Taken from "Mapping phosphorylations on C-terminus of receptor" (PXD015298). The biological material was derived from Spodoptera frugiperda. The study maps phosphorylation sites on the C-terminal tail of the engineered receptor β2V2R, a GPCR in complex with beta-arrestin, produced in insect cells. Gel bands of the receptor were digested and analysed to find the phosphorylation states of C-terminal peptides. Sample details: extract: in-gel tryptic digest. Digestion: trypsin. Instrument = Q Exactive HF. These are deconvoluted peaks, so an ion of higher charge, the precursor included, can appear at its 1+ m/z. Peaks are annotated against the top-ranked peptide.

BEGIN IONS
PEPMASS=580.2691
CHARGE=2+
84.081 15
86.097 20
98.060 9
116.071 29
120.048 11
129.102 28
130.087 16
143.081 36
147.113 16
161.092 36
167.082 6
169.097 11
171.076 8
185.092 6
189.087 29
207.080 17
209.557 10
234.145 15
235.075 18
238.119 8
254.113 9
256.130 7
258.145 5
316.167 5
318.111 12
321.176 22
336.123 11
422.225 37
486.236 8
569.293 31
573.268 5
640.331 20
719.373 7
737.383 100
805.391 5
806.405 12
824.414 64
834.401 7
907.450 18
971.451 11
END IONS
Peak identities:
imm. K-NH3: 84.081
y1-H2O: 129.102
y1-NH3: 130.087
y1: 147.113
a2: 161.092
int(SP-H2O): 167.082
int(PA): 169.097
b2-H2O: 171.076
int(SP): 185.092
b2: 189.087
int(M[Oxidation]S-CO): 207.080
y2: 234.145
int(M[Oxidation]S): 235.075
int(SPA-H2O): 238.119
int(SPA): 256.130
int(PAF): 316.167
b3-H2O: 318.111
y3: 321.176
b3: 336.123
y4: 422.225
y5: 569.293
y6: 640.331
y7-H2O: 719.373
y7: 737.383
y8-H2O: 806.405
y8: 824.414
y9-CH4SO: 907.450
y9: 971.451
Call: STM[Oxidation]SPAFTSSK
Estimated confidence: 0.99
Precursor error: +0.8 ppm
Cleavages seen: 9 of 10
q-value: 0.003
Measured neutral mass: 1158.524 Da
Stretches of unproven order: S1-T2